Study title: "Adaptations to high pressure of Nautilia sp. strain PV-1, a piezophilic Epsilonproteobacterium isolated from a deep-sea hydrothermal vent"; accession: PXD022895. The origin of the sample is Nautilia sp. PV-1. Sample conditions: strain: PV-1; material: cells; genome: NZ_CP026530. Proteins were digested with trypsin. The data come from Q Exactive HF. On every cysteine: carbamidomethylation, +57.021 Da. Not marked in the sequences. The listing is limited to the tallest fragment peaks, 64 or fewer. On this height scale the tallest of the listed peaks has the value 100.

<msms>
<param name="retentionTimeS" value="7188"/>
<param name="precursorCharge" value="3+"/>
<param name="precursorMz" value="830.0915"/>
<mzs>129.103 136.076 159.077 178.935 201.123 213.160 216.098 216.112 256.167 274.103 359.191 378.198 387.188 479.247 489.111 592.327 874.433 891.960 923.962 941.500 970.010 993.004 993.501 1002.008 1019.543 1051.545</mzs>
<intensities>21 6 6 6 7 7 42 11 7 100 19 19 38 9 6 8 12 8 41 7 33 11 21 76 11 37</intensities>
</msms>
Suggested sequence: TGDLVGVVATEKDHDLM[+15.9949]VLTSSGK
How sure: 0.90
Next best: n/a
PTMs: oxidation on M17; Calculated mass: 2487.2527 Da; Intensity explained: 85%; Cleavages seen: 9 of 23; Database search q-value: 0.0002; Neutral mass: 2487.253 Da
Assignments: y1-H2O 129.103; b2 159.077; int(LV) 213.160; int(VGV) 256.167; b3 274.103; a4 359.191; y4 378.198; b4 387.188; y5 479.247; y6 592.327; y16++ 874.433; y17-CH4SO++ 891.960; y17++ 923.962; y19-CH4SO++ 970.010; y19-H2O++ 993.004; y19-NH3++ 993.501; y19++ 1002.008; y20-CH4SO++ 1019.543; y20++ 1051.545